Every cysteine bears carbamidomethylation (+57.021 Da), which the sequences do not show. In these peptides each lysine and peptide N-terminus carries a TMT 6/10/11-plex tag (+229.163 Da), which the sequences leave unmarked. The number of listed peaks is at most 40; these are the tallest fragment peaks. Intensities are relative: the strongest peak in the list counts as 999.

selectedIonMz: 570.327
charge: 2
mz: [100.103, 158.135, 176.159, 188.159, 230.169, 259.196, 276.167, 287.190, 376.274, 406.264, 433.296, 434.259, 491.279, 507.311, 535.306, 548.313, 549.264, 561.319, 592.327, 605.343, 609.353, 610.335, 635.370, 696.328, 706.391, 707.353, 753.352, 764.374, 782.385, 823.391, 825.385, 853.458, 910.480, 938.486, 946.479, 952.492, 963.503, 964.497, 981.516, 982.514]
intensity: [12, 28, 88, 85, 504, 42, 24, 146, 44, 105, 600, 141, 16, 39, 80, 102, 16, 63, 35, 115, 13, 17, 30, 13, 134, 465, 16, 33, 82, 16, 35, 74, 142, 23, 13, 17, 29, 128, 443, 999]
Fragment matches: 376.274 y1+ | 433.296 y2+ | 605.343 y4+ | 706.391 y5+ | 853.458 y6+ | 287.190 b1+ | 434.259 b2+ | 535.306 b3+ | 592.327 b4+ | 707.353 b5+ | 764.374 b6+ | 259.196 a1+ | 406.264 a2+ | 507.311 a3+ | 561.319 p-H2O++ | 230.169 tag ion
Peptide candidates:
1) GFTGDGK - secure, 99%
Mods: only the fixed ones | Theoretical neutral mass: 1138.6388 Da | Share of listed intensity explained: 52% | Cleavages seen: 6 of 6 | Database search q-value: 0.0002 | Observed mass: 1138.639 Da

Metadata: Species sampled: Nematostella vectensis. Conditions of this sample: material: decellularized mesoglea (extracellular matrix). Proteolytic enzyme: trypsin. Data acquired on Q Exactive.